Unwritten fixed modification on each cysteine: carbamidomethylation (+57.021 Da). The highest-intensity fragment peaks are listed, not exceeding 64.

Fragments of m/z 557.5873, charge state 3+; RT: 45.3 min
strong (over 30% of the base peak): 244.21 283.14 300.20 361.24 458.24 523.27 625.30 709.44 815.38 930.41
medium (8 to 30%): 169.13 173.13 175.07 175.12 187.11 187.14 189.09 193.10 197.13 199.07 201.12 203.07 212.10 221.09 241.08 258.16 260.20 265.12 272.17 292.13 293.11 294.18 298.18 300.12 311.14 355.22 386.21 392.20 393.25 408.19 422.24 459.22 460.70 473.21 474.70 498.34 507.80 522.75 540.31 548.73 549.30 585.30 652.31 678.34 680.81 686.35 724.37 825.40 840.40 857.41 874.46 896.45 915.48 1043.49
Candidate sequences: {"FYESTIDYEHNPR": "99%"}
Modified residues: none
Molecular formula: C75H103N19O25
Calculated monoisotopic mass: 1669.7372 Da
Intensity explained: 25%
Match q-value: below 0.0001
Protein: Dedicator of cytokinesis protein (EHI_017610, C4M3G6)
Location: 2135-2147
Species: Entamoeba histolytica
Annotated peaks:
| m/z | ion |
|---|---|
| 175.12 | y1+ |
| 272.17 | y2+ |
| 283.14 | a2+ |
| 311.14 | b2+ |
| 386.21 | y3+ |
| 408.19 | y6++ |
| 523.27 | y4+ |
| 652.31 | y5+ |
| 680.81 | y11++ |
| 815.38 | y6+ |
| 930.41 | y7+ |
| 1043.49 | y8+ |

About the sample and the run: Sampled organism(s): Entamoeba histolytica HM-1:IMSS. Conditions of this sample: strain: HM-1:IMSS; material: trophozoites; genotype: HA-EhRacM overexpression; treatment: DSP crosslinking; medium: BIS medium; extract: anti-HA co-immunoprecipitation eluate. Proteolytic enzyme: trypsin. Analysis was carried out on Orbitrap Fusion Lumos.